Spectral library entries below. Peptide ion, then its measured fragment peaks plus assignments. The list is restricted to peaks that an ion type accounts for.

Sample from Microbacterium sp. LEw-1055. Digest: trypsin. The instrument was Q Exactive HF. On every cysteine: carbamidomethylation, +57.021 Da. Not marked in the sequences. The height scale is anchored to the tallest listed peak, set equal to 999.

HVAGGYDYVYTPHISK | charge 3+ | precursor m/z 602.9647
<pre>
m/z:129.102, intensity:39, annotation:y(1)-H2O;
m/z:136.076, intensity:999, annotation:imm. Y;
m/z:207.124, intensity:27, annotation:int. PH-CO;
m/z:209.140, intensity:185, annotation:a(2);
m/z:223.155, intensity:32, annotation:int. HI-CO;
m/z:235.118, intensity:289, annotation:int. PH;
m/z:237.135, intensity:180, annotation:b(2);
m/z:251.149, intensity:40, annotation:int. HI;
m/z:290.160, intensity:30, annotation:b(3)-H2O;
m/z:347.228, intensity:26, annotation:y(3);
m/z:422.212, intensity:27, annotation:b(5);
m/z:581.340, intensity:123, annotation:y(5);
m/z:585.279, intensity:39, annotation:b(6);
m/z:700.307, intensity:235, annotation:b(7);
m/z:845.448, intensity:38, annotation:y(7);
m/z:863.371, intensity:79, annotation:b(8);
m/z:962.428, intensity:27, annotation:b(9)
</pre>
Est. probability: 0.99

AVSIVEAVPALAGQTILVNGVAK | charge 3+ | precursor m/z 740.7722
<pre>
m/z:169.097, intensity:999, annotation:int. PA;
m/z:171.113, intensity:756, annotation:b(2);
m/z:186.088, intensity:135, annotation:int. GQ;
m/z:200.140, intensity:153, annotation:y(2)-H2O;
m/z:201.086, intensity:130, annotation:int. EA;
m/z:201.123, intensity:531, annotation:y(2)-NH3;
m/z:218.150, intensity:529, annotation:y(2);
m/z:229.118, intensity:229, annotation:int. VE;
m/z:240.135, intensity:789, annotation:b(3)-H2O;
m/z:258.146, intensity:506, annotation:b(3);
m/z:271.140, intensity:161, annotation:int. VNG;
m/z:282.181, intensity:621, annotation:int. PAL;
m/z:300.156, intensity:539, annotation:int. VEA;
m/z:353.218, intensity:582, annotation:b(4)-H2O;
m/z:374.237, intensity:150, annotation:y(4);
m/z:488.284, intensity:422, annotation:y(5);
m/z:581.337, intensity:135, annotation:b(6)-H2O;
m/z:587.353, intensity:522, annotation:y(6);
m/z:652.371, intensity:195, annotation:b(7)-H2O;
m/z:670.375, intensity:163, annotation:b(7);
m/z:700.432, intensity:533, annotation:y(7);
m/z:813.523, intensity:140, annotation:y(8);
m/z:914.571, intensity:421, annotation:y(9);
m/z:1099.639, intensity:197, annotation:y(11)
</pre>
Est. probability: 0.99